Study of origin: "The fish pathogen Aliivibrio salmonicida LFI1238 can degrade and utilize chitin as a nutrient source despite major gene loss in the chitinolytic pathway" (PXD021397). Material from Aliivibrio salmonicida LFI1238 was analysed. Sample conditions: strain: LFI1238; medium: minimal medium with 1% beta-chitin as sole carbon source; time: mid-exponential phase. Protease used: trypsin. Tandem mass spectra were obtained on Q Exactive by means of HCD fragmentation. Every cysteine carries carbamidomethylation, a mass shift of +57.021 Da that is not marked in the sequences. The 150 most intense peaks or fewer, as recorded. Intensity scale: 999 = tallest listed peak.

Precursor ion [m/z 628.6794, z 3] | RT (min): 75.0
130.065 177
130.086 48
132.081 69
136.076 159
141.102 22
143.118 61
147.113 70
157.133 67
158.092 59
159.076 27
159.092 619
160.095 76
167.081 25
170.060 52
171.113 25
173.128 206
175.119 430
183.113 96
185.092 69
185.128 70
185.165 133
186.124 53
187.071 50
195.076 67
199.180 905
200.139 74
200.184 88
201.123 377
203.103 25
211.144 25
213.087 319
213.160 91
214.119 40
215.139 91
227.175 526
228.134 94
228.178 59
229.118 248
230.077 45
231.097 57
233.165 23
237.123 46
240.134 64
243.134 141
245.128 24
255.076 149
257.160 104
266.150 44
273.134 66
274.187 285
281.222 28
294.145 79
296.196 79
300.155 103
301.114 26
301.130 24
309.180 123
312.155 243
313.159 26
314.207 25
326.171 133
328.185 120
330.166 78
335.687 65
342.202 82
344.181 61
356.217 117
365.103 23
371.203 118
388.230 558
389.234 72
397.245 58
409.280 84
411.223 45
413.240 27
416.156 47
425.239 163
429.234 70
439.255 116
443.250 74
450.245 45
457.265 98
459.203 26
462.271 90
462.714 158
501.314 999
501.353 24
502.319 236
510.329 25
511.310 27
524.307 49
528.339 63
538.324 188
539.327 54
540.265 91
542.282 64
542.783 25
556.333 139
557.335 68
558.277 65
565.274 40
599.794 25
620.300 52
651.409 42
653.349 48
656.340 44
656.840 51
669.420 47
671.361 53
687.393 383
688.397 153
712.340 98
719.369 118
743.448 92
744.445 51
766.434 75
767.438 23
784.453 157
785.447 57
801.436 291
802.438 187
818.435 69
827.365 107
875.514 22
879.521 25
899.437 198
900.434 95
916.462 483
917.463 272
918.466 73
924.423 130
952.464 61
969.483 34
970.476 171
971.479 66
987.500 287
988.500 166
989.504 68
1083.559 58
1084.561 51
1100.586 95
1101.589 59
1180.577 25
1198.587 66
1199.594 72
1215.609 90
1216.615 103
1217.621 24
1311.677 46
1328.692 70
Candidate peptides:
  LLETVLDLADNWLNVR (prob. 99%)
PTMs: none
Molecular formula: C85H138N22O26
Error: +0.6 ppm
Matched intensity: 79%
Bond coverage: 14 of 15
From protein: Acetyltransferase (VSAL_II0846, B6ESB3)
Residues the ladder does not order: none
Peak labels:
175.12 y1
274.19 y2
388.23 y3
501.31 y4
687.39 y5
801.44 y6
916.46 y7
987.50 y8
1100.59 y9
1215.61 y10
1328.69 y11
227.18 b2
356.22 b3
457.27 b4
556.33 b5
669.42 b6
158.09 y1-NH3
257.16 y2-NH3
371.20 y3-NH3
335.69 y5-NH3++
899.44 y7-NH3
969.48 y8-H2O
970.48 y8-NH3
1083.56 y9-NH3
542.28 y9-NH3++
1198.59 y10-NH3
599.79 y10-NH3++
1311.68 y11-NH3
656.34 y11-NH3++
439.26 b4-H2O
538.32 b5-H2O
651.41 b6-H2O
766.43 b7-H2O
879.52 b8-H2O
199.18 a2
528.34 a5
157.13 int LA-CO
159.08 int AD-CO
173.13 int TV-CO
183.11 int TV-H2O
185.13 int LA
185.17 int VL-CO
186.12 int NV-CO
187.07 int AD
200.14 int LN-CO
201.12 int TV
203.10 int ET-CO
213.09 int ET-H2O
213.16 int VL
214.12 int NV
215.14 int LE-CO
228.13 int LN
229.12 int LD
230.08 int DN
231.10 int ET
243.13 int LE
273.13 int NW-CO
296.20 int TVL-H2O
300.16 int DLA
301.11 int ADN
301.13 int NW
312.16 int ETV-H2O
314.21 int TVL
326.17 int LET-H2O
328.19 int VLD
330.17 int ETV
342.20 int LDL
344.18 int LET
413.24 int LDLA
416.16 int DNW
429.23 int TVLD
443.25 int LETV
159.09 imm. W
160.10 imm. W 13C
200.18 a2 13C
228.18 b2 13C
313.16 int ETV-H2O 13C
389.23 y3 13C
502.32 y4 13C
539.33 b5-H2O 13C
542.78 y9-NH3++ 13C
557.34 b5 13C
656.84 y11-NH3++ 13C
688.40 y5 13C
767.44 b7-H2O 13C
802.44 y6 13C
900.43 y7-NH3 13C
917.46 y7 13C
918.47 y7 13C2
971.48 y8-NH3 13C
988.50 y8 13C
989.50 y8 13C2
1084.56 y9-NH3 13C
1101.59 y9 13C
1199.59 y10-NH3 13C
1216.62 y10 13C
1217.62 y10 13C2